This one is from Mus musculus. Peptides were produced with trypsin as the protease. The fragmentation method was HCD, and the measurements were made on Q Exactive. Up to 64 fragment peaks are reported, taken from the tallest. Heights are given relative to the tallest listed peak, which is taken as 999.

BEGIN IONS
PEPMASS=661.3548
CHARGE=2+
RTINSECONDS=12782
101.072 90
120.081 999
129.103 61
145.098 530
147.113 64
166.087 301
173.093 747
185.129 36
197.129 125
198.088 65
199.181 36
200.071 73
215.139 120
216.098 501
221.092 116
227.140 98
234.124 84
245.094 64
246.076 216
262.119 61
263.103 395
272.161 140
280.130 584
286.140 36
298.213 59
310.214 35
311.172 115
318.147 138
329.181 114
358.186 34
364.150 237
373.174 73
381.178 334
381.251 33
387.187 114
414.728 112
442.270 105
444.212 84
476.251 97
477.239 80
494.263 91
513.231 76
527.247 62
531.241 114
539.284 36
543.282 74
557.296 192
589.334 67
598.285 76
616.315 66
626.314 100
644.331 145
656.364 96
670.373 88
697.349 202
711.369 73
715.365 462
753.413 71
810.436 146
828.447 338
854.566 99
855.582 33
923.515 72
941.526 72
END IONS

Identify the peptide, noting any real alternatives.
TAVDSGIALLTNF
Probability correct: 0.99

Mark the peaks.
{"imm(F)": 120.081, "a2": 145.098, "y1": 166.087, "b2": 173.093, "internal IA": 185.129, "internal LT-H2O": 197.129, "internal TN-H2O": 198.088, "internal LT": 215.139, "internal TN": 216.098, "y2-H2O": 262.119, "y2-NH3": 263.103, "b3": 272.161, "y2": 280.130, "internal AVD": 286.140, "internal IAL": 298.213, "internal LTN-H2O": 311.172, "internal LTN": 329.181, "y3-NH3": 364.150, "internal AVDS": 373.174, "y3": 381.178, "b4": 387.187, "internal LLTN": 442.270, "y4-H2O": 476.251, "y4-NH3": 477.239, "y4": 494.263, "b6-H2O": 513.231, "b6": 531.241, "y5-H2O": 589.334, "b7-H2O": 626.314, "b7": 644.331, "b8-H2O": 697.349, "b8": 715.365, "b9-H2O": 810.436, "b9": 828.447, "b10-H2O": 923.515, "b10": 941.526}